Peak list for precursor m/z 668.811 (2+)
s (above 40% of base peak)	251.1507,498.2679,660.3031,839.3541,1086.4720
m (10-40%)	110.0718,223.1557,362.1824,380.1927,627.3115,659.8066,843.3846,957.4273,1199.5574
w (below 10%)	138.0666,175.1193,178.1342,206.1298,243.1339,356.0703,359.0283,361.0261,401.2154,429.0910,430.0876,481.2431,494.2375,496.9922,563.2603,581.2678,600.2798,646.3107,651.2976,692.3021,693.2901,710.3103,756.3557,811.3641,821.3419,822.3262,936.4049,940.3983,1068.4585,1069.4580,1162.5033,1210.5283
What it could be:
- HLENSEEPPER	99%
Modified residues: none
Matched intensity: 96%
Bond coverage: 9 of 10
Protein match: Probable G-protein coupled receptor 156 (GPR156, Q8NFN8)
Protein positions: 527-537
Measured neutral mass: 1335.607 Da
Stretches of unproven order: P9-E10
Ions assigned: immonium H = 110.0718, y(1) = 175.1193, a(2) = 223.1557, internal LE = 243.1339, b(2) = 251.1507, b(3)-H2O = 362.1824, b(3) = 380.1927, y(3) = 401.2154, y(4)-NH3 = 481.2431, b(4) = 494.2375, y(4) = 498.2679, b(5)-H2O = 563.2603, b(5) = 581.2678, y(10)++ = 600.2798, y(5) = 627.3115, precursor-H2O++ = 659.8066, precursor-NH3++ = 660.3031, b(6)-H2O = 692.3021, b(6)-NH3 = 693.2901, b(6) = 710.3103, y(6) = 756.3557, a(7) = 811.3641, b(7)-H2O = 821.3419, b(7)-NH3 = 822.3262, b(7) = 839.3541, y(7) = 843.3846, b(8) = 936.4049, y(8)-NH3 = 940.3983, y(8) = 957.4273, y(9)-H2O = 1068.4585, y(9)-H2O isotope = 1069.4580, y(9) = 1086.4720, b(10) = 1162.5033, y(10) = 1199.5574

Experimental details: The sample under study is from Homo sapiens. Proteolytic enzyme: trypsin. The spectra were recorded with HCD fragmentation.